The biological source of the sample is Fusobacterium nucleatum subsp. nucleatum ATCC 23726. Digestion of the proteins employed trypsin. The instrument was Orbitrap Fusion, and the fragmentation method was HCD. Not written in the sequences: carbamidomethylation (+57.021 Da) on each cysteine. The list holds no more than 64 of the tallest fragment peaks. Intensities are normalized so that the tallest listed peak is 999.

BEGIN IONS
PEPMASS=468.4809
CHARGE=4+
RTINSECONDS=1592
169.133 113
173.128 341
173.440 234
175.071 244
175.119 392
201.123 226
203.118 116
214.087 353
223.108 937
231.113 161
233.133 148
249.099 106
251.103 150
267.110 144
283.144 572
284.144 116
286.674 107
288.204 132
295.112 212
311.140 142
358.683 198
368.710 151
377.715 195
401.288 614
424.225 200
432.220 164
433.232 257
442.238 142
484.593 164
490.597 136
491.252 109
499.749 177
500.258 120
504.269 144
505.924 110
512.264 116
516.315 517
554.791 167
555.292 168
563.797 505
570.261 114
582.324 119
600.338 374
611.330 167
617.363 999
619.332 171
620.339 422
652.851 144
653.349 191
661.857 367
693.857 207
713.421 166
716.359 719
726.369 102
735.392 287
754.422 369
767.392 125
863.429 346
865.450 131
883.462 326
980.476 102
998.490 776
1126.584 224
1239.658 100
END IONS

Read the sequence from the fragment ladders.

Neutral mass 1869.894 Da (precursor m/z 468.4809, 4+).

y-ion ladder, read starting at the C-terminus, from H2O plus a proton (19.018):
y1 175.119: +156.101 = R
y2 288.204: +113.085 = L/I
y3 401.288: +113.084 = L/I
y4 516.315: +115.027 = D
y5 617.363: +101.048 = T
y6 754.422: +137.059 = H
y7 883.462: +129.040 = E
y8 998.490: +115.028 = D
y9 1126.584: +128.094 = K
From: last y ion; to: whole peptide (MH+); difference: 744.32 = unidentified residues

Combined: [gap 744.32]KDEHTDLLR. These steps give only the mass of each gap. L = Leu or Ile.

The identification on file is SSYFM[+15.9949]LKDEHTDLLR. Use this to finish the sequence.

SSYFM[+15.9949]L accounts for the 744.32 gap (calc. 744.315).
Its calculated mass is 1869.893 Da, and the precursor gives 1869.894.

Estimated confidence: 0.99
Peaks accounted for:
  175.119 y1
  288.204 y2
  401.288 y3
  516.315 y4
  617.363 y5
  754.422 y6
  377.715 y6^2
  883.462 y7
  442.238 y7^2
  998.490 y8
  499.749 y8^2
  1126.584 y9
  563.797 y9^2
  620.339 y10^2
  693.857 y11^2
  767.392 y12^2
  175.071 b2
  600.338 y5-17
  368.710 y6-18^2
  865.450 y7-18
  433.232 y7-18^2
  980.476 y8-18
  554.791 y9-18^2
  611.330 y10-18^2
  661.857 y11-64^2
  735.392 y12-64^2
  223.108 internal SY-28
  249.099 internal EH-18
  251.103 internal SY
  267.110 internal EH
  283.144 internal YF-28
  295.112 internal FM[+15.9949]
  311.140 internal YF
  555.292 y9-18^2 13C